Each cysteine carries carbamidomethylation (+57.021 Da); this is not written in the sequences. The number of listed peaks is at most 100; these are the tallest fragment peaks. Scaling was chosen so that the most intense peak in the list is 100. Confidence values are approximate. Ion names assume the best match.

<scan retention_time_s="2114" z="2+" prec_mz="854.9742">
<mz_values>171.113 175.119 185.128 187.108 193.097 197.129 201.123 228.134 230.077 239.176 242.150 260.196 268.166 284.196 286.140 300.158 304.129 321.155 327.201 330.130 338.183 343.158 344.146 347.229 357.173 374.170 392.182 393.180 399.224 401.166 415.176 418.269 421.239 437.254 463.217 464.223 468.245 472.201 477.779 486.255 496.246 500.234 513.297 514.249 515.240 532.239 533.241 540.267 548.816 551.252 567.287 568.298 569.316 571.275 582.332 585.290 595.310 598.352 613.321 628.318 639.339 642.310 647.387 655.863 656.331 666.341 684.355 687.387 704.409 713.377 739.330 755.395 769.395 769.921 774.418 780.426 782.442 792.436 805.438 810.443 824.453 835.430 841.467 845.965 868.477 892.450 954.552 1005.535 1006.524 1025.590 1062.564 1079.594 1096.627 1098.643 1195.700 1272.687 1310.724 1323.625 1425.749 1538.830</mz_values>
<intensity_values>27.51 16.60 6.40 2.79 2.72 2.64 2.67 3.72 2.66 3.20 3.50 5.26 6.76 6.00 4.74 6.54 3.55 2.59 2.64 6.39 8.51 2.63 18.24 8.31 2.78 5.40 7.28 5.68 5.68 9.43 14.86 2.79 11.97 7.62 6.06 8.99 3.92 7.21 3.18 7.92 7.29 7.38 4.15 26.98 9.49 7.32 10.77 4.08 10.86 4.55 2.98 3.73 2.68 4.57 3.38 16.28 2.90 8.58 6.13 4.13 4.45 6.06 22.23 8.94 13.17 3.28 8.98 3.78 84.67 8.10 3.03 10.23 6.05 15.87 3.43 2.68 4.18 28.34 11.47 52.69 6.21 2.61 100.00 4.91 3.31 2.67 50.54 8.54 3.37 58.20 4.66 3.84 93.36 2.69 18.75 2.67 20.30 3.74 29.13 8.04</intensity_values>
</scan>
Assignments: y1 = 175.119 | y2 = 338.183 | y3 = 437.254 | y5 = 647.387 | y6 = 704.409 | y7 = 841.467 | y8 = 954.552 | y8^2+ = 477.779 | y9 = 1025.590 | y9^2+ = 513.297 | y10 = 1096.627 | y10^2+ = 548.816 | y11 = 1195.700 | y11^2+ = 598.352 | y12 = 1310.724 | y12^2+ = 655.863 | y13 = 1425.749 | y13^2+ = 713.377 | y14 = 1538.830 | y14^2+ = 769.921 | y15^2+ = 805.438 | b2 = 171.113 | b3 = 284.196 | b4 = 399.224 | b5 = 514.249 | b6 = 613.321 | b7 = 684.355 | b8 = 755.395 | b9 = 868.477 | b10 = 1005.535 | b11 = 1062.564 | b13 = 1272.687 | y2-17 = 321.155 | y6-17 = 687.387 | y10-17 = 1079.594 | b6-18 = 595.310 | b7-18 = 666.341 | a5 = 486.255 | precursor-18^2+ = 845.965 | int(AL) = 185.128 | int(VAA) = 242.150 | int(GPI) = 268.166 | int(DVA) = 286.140 | int(ALD) = 300.158 | int(DDV) = 330.130 | int(LDD) = 344.146 | int(DDVA) = 401.166
Ranked matches:
* VALDDVAALHGPIVYR [0.99]
Modifications: none
Monoisotopic mass: 1707.9308 Da
Error: +1.8 ppm
Intensity explained: 69%
Bonds covered: 14 of 15
Measured neutral mass: 1707.934 Da

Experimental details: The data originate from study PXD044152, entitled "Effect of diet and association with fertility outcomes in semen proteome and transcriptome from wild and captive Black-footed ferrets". Organism of origin: Mustela nigripes. The protein sample was treated with trypsin for digestion.